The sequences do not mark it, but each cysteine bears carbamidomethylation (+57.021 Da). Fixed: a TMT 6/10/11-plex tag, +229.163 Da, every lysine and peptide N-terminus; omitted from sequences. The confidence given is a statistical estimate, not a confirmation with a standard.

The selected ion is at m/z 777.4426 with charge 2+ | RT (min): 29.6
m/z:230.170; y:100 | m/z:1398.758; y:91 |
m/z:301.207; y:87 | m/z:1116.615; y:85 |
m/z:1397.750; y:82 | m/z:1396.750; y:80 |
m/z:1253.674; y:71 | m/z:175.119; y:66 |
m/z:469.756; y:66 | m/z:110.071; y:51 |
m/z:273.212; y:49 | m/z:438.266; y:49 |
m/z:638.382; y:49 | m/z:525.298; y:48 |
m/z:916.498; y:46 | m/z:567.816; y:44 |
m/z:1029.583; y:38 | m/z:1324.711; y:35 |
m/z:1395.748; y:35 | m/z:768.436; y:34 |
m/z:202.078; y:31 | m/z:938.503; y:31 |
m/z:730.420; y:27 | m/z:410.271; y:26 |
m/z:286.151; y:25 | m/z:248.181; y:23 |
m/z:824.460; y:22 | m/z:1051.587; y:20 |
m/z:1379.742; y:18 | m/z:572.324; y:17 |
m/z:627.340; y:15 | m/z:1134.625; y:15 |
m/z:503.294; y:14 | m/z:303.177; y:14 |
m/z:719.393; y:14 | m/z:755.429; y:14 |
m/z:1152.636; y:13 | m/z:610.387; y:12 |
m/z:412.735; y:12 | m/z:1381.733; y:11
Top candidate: AHSLWNLTVQR [0.99]
Modified residues: only the fixed ones
Chemical formula: C67[13C]4H113N20[15N]O18
Precursor mass error: +1.9 ppm
Share of listed intensity explained: 71%
Bonds covered: 10 of 10
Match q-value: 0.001
Neutral mass: 1552.871 Da
Stretches of unproven order: none
Fragment annotation: 110.071 -> Imm-H, 175.119 -> y1, 230.170 -> cleaved tag, 273.212 -> a1, 286.151 -> y2-NH3, 301.207 -> b1, 303.177 -> y2, 410.271 -> a2, 412.735 -> b5^2+, 438.266 -> b2, 469.756 -> b6^2+, 503.294 -> y4, 525.298 -> b3, 567.816 -> b8-H2O^2+, 610.387 -> a4, 627.340 -> y10^2+, 638.382 -> b4, 730.420 -> y6, 768.436 -> precursor-H2O^2+, 824.460 -> b5, 916.498 -> y7, 938.503 -> b6, 1029.583 -> y8, 1051.587 -> b7, 1116.615 -> y9, 1134.625 -> b8-H2O, 1152.636 -> b8, 1253.674 -> y10

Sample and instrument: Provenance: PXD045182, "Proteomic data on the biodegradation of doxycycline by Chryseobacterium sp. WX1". Species: Chryseobacterium sp. P567. Sample conditions: strain: WX1; material: cells; time: 24 h; medium: doxycycline degradation medium. Enzyme: trypsin. Which instrument and fragmentation? Orbitrap Exploris 480 and HCD.